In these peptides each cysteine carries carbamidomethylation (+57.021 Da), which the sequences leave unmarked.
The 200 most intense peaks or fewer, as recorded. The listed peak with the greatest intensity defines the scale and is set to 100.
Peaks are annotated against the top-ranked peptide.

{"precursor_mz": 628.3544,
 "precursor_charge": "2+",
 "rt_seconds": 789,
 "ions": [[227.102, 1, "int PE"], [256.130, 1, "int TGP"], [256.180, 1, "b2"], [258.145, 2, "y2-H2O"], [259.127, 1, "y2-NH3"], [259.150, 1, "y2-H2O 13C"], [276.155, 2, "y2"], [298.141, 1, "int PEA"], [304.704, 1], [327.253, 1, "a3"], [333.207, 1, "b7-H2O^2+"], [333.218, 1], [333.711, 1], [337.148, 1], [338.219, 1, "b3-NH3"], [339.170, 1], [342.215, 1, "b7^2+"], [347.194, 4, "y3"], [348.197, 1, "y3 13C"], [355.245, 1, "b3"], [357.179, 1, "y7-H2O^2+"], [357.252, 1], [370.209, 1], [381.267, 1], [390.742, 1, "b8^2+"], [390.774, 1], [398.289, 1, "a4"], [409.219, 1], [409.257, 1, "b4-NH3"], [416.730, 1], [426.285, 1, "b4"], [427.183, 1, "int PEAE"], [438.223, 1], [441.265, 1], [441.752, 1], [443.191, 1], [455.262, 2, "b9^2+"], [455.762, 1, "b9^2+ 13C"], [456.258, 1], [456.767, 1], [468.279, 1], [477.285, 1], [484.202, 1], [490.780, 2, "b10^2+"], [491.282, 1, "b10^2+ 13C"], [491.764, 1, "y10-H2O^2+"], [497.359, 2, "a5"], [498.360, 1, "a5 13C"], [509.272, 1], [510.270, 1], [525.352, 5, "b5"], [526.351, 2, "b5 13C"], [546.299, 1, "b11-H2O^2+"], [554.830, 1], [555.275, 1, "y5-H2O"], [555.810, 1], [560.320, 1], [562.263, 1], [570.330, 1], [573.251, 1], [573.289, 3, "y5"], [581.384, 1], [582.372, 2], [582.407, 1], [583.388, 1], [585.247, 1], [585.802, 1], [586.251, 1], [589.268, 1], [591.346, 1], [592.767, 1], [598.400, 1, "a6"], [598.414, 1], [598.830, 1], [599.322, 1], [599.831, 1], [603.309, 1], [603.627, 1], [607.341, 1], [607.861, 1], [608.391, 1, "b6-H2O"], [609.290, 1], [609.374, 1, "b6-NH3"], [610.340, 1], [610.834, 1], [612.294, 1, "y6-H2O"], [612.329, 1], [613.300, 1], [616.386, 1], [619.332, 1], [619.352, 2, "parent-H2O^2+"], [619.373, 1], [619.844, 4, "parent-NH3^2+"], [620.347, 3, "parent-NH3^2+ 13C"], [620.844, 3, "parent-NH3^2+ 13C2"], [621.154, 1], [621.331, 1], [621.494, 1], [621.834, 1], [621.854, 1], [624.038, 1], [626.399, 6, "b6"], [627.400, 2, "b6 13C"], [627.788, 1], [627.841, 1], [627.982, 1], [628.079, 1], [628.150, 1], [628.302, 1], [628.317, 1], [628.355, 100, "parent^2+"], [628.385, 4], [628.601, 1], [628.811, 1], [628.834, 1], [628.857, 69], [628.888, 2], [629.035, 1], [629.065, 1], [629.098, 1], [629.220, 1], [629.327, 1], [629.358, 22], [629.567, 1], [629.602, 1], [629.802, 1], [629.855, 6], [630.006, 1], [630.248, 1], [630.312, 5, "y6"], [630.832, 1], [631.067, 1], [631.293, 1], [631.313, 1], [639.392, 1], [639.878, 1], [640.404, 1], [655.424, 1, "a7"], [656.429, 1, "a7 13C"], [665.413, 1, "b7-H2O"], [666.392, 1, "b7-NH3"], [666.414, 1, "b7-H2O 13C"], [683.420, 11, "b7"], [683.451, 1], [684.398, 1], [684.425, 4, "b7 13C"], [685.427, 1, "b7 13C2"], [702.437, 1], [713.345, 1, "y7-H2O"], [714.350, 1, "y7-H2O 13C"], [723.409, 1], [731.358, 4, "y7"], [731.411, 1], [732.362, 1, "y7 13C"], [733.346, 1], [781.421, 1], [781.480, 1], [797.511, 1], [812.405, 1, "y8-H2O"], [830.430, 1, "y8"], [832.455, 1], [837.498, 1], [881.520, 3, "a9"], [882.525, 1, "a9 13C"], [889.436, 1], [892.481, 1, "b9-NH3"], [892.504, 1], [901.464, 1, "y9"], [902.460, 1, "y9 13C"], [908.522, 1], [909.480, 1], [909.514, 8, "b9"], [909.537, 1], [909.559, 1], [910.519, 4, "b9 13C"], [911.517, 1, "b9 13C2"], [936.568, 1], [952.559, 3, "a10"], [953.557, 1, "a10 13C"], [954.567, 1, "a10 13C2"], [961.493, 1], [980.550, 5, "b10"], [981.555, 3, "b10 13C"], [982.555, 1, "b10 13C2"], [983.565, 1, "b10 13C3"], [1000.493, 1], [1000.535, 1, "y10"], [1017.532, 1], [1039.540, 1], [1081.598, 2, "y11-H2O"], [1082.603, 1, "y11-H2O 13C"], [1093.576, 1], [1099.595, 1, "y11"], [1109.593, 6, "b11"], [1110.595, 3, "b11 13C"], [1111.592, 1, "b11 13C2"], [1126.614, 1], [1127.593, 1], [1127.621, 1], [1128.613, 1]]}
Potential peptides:
1. RVVAVTGPEAEK (confidence 99%)
Mods: none
Chemical formula: C54H94N16O18
Bond coverage: 11 of 11
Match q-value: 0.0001
Neutral mass: 1254.694 Da
Order not fixed by the main ion series: none

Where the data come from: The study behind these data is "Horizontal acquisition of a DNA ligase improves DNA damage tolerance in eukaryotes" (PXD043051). This one is from Adineta vaga. Proteins were cut into peptides with trypsin. MS used: timsTOF Pro.